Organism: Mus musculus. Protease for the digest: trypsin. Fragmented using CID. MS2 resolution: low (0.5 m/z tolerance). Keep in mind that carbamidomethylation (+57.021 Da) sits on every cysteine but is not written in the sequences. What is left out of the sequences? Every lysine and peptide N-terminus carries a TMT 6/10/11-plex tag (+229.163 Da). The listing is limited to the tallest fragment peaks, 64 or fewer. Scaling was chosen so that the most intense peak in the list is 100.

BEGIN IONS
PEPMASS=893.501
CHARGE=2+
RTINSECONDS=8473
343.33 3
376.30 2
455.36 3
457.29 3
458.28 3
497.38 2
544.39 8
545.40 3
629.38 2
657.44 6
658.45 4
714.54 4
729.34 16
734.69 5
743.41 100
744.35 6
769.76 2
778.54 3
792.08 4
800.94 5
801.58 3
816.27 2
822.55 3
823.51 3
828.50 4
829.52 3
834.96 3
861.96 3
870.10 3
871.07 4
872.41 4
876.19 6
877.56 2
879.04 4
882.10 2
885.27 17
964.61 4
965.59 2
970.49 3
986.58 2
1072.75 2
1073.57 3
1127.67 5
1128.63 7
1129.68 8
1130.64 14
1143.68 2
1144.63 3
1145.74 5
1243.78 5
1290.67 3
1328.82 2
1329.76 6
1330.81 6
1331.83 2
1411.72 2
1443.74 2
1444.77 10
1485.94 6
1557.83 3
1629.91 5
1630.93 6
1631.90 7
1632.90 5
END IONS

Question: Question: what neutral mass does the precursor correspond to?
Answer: The expression (m/z − 1.00728) × 2 evaluates to 1784.987 Da.

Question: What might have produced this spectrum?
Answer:
* LNSIGSYYKPW, probability 99%

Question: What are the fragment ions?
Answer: y_4 822.55 | y_6 1072.75 | y_7 1129.68 | y_9 1329.76 | y_10 1443.74 | b_1 343.33 | b_2 457.29 | b_3 544.39 | b_4 657.44 | b_5 714.54 | b_6 801.58 | b_7 964.61 | b_8 1127.67 | b_9++ 743.41 | a_4 629.38 | prec-NH3++ 885.27 | b_3 M+1 545.40 | b_7 M+1 965.59

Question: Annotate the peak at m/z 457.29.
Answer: You are looking at b_2 at m/z 457.29, which corresponds to the first 2 residues (LN), charge 1+.

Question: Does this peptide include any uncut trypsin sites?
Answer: No missed sites.

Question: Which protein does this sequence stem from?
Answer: Delta(24)-sterol reductase (Dhcr24, Q8VCH6), residues 293 to 303.